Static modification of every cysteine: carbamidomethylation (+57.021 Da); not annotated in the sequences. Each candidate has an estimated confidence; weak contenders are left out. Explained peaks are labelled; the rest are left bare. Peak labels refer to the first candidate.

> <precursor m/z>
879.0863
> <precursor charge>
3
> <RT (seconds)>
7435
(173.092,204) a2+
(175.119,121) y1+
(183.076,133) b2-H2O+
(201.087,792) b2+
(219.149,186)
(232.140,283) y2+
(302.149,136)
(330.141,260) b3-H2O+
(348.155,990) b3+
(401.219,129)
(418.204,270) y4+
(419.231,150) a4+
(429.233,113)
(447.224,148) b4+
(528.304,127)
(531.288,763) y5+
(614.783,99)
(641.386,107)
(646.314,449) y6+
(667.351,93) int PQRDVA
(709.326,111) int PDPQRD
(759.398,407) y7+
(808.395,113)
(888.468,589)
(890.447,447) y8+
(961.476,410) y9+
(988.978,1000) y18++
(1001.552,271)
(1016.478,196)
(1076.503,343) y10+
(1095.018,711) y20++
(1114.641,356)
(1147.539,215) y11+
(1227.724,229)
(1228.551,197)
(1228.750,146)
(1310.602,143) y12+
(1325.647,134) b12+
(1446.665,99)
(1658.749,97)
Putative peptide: EAFVPDPQRDVAYADAMIDLGEGR (0.99)
Modifications: none | Chemical formula: C114H175N31O39S | Calculated mass: 2634.2384 Da | Error: -0.5 ppm | Intensity explained: 73% | Stretches of unproven order: E1-A2, P5-D6, P7-A12, G21-E22

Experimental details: Species in the dataset: Alteromonas macleodii and Ruegeria pomeroyi DSS-3. The sample: strain: DSS-3; material: cells; medium: glucose + acetate. Enzyme: trypsin. Measurements were performed with Orbitrap Fusion as the instrument.